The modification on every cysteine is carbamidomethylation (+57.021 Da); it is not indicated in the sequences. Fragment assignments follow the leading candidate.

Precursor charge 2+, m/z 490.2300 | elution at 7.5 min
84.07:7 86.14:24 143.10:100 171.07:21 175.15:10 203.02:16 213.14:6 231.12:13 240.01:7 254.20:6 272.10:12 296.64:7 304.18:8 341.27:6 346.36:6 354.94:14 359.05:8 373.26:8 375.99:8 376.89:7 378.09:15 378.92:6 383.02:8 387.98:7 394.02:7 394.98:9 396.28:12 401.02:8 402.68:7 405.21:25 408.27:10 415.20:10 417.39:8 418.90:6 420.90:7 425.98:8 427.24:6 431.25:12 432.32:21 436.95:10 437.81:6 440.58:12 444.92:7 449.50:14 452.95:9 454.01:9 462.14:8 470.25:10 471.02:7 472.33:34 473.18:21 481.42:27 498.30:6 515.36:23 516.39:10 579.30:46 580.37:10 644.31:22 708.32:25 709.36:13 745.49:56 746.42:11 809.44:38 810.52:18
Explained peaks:
175.15: y1+ +R
304.18: y2+ +E
432.32: y3+ +Q
579.30: y4+ +M[Oxidation]
708.32: y5+ +E
354.94: y5++
809.44: y6+ +T
405.21: y6++
171.07: b2+ +GL
272.10: b3+ +T
415.20: y3-NH3+
254.20: b3-H2O+
143.10: a2+
373.26: a4+
481.42: precursor-H2O++
86.14: Imm-L/I
580.37: y4+ isotope
709.36: y5+ isotope
810.52: y6+ isotope
Candidate sequences:
* GLTEM[Oxidation]QER (almost certain)
PTMs: oxidation on M5 | Chemical formula: C38H66N12O16S | Calculated monoisotopic mass: 978.4440 Da | Error: +1.4 ppm | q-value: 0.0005 | Source protein: Uncharacterized protein (TGME49_258090, S8GBZ2) | Protein positions: 315-322 | Observed mass: 978.445 Da

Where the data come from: Sample origin: Toxoplasma gondii. The digest was prepared with trypsin. Tandem mass spectra were obtained on Orbitrap Eclipse. Expect fragment mass errors of up to 0.5 m/z.